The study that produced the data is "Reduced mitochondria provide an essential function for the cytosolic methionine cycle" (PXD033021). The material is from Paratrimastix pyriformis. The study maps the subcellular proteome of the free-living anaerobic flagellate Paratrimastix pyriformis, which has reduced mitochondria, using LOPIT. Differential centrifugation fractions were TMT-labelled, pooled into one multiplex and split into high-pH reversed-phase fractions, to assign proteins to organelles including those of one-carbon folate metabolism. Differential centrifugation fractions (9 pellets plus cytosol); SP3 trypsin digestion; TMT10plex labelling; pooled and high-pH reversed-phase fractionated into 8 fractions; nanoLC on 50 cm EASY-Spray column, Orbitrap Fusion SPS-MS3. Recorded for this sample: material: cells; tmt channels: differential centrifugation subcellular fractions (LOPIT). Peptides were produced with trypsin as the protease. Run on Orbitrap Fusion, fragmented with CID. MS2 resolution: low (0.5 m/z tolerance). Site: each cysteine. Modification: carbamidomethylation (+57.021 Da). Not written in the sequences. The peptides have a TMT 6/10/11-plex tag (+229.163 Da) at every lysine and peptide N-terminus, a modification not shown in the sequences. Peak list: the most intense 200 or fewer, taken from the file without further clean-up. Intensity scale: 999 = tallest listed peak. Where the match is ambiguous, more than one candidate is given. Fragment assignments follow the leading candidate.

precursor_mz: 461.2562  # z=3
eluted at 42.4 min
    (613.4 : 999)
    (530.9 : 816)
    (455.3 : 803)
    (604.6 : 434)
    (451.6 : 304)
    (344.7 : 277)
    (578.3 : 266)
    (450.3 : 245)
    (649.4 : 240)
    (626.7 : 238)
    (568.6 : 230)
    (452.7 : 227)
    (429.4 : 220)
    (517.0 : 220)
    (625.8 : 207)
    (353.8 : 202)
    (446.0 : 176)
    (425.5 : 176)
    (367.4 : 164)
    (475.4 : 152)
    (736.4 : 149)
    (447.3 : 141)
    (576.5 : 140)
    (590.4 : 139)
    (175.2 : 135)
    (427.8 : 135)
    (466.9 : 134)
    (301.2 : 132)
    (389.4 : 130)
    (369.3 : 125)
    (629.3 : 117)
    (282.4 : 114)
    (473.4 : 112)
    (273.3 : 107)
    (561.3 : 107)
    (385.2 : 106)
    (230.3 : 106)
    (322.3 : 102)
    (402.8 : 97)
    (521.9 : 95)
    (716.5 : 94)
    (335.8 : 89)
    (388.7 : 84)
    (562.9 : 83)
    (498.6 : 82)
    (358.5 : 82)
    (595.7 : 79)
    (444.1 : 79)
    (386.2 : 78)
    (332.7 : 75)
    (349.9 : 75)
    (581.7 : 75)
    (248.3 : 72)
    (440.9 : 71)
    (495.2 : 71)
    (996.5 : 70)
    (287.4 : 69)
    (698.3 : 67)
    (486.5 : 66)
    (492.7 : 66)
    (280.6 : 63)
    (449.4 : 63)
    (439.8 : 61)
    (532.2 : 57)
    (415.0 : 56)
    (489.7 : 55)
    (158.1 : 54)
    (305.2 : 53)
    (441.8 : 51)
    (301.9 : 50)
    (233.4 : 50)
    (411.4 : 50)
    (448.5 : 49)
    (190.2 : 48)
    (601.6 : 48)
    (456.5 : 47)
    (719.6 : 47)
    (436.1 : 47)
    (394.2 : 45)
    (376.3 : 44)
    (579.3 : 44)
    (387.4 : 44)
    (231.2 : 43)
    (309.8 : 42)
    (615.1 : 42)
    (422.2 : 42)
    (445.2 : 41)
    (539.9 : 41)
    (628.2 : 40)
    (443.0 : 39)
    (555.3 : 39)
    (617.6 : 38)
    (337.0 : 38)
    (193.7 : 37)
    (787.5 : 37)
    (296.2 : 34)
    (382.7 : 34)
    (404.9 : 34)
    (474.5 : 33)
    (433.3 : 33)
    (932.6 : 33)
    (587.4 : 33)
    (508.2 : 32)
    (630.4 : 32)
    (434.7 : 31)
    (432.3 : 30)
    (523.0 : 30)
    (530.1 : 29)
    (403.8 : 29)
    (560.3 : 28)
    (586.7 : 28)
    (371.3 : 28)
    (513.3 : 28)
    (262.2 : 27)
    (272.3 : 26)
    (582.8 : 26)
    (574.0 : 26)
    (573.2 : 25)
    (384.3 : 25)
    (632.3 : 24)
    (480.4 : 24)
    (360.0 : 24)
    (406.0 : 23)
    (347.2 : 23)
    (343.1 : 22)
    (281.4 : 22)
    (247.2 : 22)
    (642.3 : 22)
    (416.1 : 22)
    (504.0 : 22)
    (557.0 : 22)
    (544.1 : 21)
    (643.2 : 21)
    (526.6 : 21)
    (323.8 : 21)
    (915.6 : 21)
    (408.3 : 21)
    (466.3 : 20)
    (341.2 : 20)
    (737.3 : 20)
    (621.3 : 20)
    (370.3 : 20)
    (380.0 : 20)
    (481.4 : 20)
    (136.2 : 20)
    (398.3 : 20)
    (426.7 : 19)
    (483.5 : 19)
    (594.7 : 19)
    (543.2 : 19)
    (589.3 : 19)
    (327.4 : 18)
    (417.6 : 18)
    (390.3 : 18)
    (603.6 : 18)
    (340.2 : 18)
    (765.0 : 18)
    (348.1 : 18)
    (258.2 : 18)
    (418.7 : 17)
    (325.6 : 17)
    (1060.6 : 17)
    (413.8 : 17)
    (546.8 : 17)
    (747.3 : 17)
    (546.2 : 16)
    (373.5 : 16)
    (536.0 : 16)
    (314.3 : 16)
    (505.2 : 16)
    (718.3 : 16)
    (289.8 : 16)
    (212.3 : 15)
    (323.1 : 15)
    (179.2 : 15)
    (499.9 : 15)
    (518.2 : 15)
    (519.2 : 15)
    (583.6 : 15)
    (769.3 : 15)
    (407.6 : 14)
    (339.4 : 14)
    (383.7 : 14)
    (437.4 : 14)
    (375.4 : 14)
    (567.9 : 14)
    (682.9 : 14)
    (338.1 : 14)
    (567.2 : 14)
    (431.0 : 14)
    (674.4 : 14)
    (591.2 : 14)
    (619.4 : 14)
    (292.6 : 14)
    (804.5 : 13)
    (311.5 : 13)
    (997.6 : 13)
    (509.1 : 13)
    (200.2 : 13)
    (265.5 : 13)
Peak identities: 175.2 y1 +R | 322.3 y2 +F | 450.3 y3 +Q | 578.3 y4 +Q | 649.4 y5 +A | 736.4 y6 +S | 996.5 y8 +PY | 367.4 b4++ | 402.8 b5++ +A | 932.6 b6 +Q | 466.9 b6++ | 530.9 b7++ +Q | 604.6 b8++ +F | 561.3 y4-NH3 | 521.9 b7-H2O++ | 579.3 y4 isotope | 737.3 y6 isotope | 997.6 y8 isotope
Proposed peptide: RPYSAQQFR (0.99)
Error: +0.2 ppm
Bonds covered: 7 of 8
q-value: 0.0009
Order taken from the database: P2-Y3